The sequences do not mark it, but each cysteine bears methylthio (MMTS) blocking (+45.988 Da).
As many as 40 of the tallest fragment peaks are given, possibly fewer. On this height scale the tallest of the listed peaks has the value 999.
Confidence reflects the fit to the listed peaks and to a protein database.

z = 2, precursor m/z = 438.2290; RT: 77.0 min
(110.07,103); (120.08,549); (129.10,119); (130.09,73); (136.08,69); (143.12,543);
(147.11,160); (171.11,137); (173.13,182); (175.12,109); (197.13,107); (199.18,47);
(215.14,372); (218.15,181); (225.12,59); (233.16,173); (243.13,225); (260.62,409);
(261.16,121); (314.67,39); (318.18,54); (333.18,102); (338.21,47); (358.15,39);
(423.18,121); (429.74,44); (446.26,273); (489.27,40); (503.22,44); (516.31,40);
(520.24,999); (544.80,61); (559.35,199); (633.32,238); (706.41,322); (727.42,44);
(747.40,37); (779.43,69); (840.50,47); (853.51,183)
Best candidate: ELLPCVR - good
Mods: only the fixed ones; Molecular formula: C37H66N10O10S2; Monoisotopic mass: 874.4405 Da; Mass error: +3.4 ppm; Bonds covered: 4 of 6; Residues whose order the peaks leave open: E1-L2, C5-V6
Fragment assignments:
m/z 520.24: y4
m/z 260.62: y4(2+)
m/z 215.14: a2
m/z 633.32: y5
m/z 243.13: b2
m/z 423.18: y3
m/z 175.12: y1
m/z 225.12: b2-18
m/z 338.21: b3-18

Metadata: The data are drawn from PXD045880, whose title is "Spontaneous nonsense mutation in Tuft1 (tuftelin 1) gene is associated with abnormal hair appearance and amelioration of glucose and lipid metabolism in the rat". Taxonomy: Rattus norvegicus. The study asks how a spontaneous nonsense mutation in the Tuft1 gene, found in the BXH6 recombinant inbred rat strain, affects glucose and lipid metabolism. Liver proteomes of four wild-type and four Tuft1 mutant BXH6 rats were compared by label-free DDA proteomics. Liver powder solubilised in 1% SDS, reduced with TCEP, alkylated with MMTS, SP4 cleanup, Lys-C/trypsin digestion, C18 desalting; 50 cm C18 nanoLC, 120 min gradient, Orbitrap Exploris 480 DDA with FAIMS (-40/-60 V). Sample details: strain: BXH6 recombinant inbred; material: liver; genotype: wild type. The proteins were cleaved with trypsin. Which instrument and fragmentation? Orbitrap Exploris 480 and HCD.